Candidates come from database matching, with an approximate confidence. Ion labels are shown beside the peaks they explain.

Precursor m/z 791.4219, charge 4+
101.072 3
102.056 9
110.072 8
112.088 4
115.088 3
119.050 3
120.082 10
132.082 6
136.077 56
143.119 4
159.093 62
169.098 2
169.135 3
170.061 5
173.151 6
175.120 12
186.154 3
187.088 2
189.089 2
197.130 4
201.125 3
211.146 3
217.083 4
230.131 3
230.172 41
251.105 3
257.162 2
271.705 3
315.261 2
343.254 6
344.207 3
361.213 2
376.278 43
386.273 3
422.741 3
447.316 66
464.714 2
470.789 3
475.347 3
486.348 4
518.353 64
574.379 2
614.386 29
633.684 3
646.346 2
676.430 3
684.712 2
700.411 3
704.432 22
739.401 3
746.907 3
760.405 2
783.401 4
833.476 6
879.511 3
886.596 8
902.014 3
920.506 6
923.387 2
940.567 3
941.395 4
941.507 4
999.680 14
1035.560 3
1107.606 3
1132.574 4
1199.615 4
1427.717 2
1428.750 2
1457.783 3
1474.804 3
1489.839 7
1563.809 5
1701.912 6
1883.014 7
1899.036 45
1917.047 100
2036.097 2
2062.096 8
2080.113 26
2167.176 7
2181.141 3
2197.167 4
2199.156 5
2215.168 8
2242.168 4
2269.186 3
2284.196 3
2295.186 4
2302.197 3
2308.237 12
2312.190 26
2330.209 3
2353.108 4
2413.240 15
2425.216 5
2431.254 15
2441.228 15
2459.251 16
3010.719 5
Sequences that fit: none found

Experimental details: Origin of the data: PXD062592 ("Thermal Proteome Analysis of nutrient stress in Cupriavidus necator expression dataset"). Biological source: Cupriavidus necator H16. The protein sample was treated with trypsin for digestion. The mass spectrometer used for acquisition was Q Exactive. Note that fragments of known charge are reported as if singly charged.